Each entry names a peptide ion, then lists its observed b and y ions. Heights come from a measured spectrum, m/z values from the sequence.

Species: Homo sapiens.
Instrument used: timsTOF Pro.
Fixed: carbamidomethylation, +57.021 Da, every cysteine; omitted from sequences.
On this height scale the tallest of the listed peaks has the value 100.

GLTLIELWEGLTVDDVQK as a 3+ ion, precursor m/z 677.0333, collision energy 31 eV
604.294,100 y5
804.410,61 y7
352.185,53 y6^2
272.160,53 b3
740.455,53 b7
1112.599,50 b10
487.761,43 y9^2
701.864,43 y12^2
645.322,42 y11^2
917.494,42 y8
926.535,40 b8
385.245,34 b4
489.267,34 y4
627.371,28 b6
822.928,26 y14^2
498.329,25 b5
1103.558,18 y10
703.362,16 y6
974.515,12 y9

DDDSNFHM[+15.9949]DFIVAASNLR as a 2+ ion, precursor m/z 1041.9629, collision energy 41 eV
489.278,100 y4
547.163,90 b5
694.231,72 b6
730.421,49 y7
1353.505,30 b11
831.290,17 b7
560.315,15 y5

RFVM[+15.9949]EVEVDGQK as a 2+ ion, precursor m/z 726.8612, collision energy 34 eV
1178.551,100 b10
332.193,75 y3
903.442,74 y8
778.392,68 b6
679.323,62 b5
546.288,53 y5
1121.530,51 b9
1306.610,39 b11
447.220,35 y4
1006.503,25 b8
907.434,9 b7

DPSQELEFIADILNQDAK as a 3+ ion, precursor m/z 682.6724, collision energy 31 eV
458.740,100 y8^2
688.362,83 y6
670.304,81 b6
946.415,73 b8
575.278,70 y5
916.473,65 y8
461.235,59 y4
557.220,55 b5
987.511,47 y9
801.446,44 y7
1059.499,42 b9
917.465,29 y16^2
1245.563,24 b11
799.347,9 b7
1100.595,7 y10

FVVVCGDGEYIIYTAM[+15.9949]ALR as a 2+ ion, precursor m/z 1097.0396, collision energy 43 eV
678.360,100 y6
445.281,91 b4
963.424,87 b9
841.424,66 y7
777.360,55 b7

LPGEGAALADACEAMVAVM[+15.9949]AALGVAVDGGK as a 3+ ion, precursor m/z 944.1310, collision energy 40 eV
886.499,100 y10
957.536,88 y11
1126.520,54 b12

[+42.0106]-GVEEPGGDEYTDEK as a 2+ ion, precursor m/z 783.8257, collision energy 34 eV
391.182,100 y3
784.336,79 y6
492.230,60 y4
1013.406,52 y9
912.358,51 b9
1075.422,48 b10
1176.469,43 b11
668.289,35 b7

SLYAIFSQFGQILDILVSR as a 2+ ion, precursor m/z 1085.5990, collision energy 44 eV
474.303,100 y4
548.308,100 b5
361.219,95 y3
695.376,85 b6
782.408,82 b7
435.224,76 b4
587.388,74 y5
262.151,67 y2
815.499,67 y7
364.187,63 b3
910.467,60 b8
1260.731,60 y11
1113.663,57 y10
702.414,49 y6
928.583,42 y8
1057.535,25 b9
1056.641,10 y9

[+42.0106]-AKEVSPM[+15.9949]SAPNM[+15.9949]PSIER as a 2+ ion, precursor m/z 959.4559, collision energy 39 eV
959.450,100 b9
959.461,69 y8
748.366,20 y6
1170.546,14 b11
557.293,8 b5